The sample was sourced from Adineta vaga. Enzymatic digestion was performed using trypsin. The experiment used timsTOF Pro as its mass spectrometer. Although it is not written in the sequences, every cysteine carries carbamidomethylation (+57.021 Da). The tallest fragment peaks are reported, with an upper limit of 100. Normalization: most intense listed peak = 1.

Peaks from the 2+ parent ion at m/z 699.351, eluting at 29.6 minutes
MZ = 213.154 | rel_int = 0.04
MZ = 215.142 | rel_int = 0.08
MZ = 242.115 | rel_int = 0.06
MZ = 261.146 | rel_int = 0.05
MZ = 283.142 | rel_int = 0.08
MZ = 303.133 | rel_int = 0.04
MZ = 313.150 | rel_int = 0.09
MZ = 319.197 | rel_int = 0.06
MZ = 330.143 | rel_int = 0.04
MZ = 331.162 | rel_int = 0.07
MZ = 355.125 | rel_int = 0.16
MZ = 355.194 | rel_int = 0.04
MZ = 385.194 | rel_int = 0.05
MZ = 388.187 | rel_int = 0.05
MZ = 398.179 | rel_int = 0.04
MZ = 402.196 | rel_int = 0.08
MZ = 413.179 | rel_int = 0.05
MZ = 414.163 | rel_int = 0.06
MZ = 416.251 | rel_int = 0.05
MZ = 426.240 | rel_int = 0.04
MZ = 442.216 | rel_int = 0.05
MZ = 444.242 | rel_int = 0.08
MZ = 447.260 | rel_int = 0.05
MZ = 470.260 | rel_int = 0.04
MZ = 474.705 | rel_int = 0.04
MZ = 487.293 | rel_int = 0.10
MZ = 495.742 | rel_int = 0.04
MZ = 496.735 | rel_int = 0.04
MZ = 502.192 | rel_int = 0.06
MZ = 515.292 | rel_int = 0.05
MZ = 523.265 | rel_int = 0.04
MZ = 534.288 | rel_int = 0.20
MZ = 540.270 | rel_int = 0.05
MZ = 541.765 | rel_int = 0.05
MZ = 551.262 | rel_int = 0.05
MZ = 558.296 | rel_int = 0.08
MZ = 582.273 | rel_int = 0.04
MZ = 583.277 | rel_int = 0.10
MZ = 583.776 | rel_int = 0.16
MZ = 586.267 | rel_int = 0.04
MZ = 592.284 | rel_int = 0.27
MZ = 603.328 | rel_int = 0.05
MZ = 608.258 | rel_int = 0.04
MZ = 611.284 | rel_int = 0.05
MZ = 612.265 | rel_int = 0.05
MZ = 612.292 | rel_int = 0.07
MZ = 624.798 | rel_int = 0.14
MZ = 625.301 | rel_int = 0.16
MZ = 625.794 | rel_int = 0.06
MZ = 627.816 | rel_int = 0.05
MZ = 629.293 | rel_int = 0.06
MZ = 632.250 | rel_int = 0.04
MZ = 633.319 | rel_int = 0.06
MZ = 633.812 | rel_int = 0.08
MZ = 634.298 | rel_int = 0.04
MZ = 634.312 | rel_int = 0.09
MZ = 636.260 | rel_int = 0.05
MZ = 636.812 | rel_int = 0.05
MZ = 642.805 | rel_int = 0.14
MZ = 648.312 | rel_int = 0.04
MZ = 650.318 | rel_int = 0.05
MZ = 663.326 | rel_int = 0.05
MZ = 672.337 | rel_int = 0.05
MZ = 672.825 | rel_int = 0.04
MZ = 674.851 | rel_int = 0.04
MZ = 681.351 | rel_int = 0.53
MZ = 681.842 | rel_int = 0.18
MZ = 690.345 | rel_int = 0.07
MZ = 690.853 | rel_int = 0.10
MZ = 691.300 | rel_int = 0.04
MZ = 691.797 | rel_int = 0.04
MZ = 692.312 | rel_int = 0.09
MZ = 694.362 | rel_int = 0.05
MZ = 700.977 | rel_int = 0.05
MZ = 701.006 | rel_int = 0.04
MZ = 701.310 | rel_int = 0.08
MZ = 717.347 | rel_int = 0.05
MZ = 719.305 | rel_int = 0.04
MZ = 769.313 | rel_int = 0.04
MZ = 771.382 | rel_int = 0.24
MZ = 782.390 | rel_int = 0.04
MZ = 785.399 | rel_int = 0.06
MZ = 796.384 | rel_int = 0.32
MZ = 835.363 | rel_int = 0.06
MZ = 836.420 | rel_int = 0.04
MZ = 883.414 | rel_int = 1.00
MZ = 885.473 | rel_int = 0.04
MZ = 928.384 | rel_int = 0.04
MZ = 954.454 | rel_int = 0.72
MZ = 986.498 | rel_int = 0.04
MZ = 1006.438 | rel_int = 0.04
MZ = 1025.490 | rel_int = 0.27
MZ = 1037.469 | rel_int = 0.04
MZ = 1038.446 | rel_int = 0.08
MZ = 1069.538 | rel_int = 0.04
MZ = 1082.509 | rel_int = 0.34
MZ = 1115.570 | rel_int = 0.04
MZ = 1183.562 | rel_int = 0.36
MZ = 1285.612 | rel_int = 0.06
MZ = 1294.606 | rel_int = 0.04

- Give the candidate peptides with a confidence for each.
  ITTGAASDFSQATK - 0.99

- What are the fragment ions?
  * 215.14 = b2
* 319.20 = y3
* 331.16 = internal TTGA
* 355.19 = b4-H2O
* 416.25 = a5
* 426.24 = b5-H2O
* 442.22 = y8 2+
* 444.24 = b5
* 447.26 = y4
* 515.29 = b6
* 534.29 = y5
* 541.77 = y11 2+
* 583.28 = y12-H2O 2+
* 583.78 = y12-NH3 2+
* 592.28 = y12 2+
* 633.81 = y13-H2O 2+
* 634.30 = y13-NH3 2+
* 634.31 = y13-H2O 2+ isotope
* 642.81 = y13 2+
* 681.35 = y6
* 690.35 = prec-H2O 2+
* 717.35 = b8
* 796.38 = y7
* 883.41 = y8
* 954.45 = y9
* 1025.49 = y10
* 1082.51 = y11
* 1183.56 = y12

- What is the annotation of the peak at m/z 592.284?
  m/z 592.284 is identified as y12 2+, representing the last 12 residues (TGAASDFSQATK), charge 2+.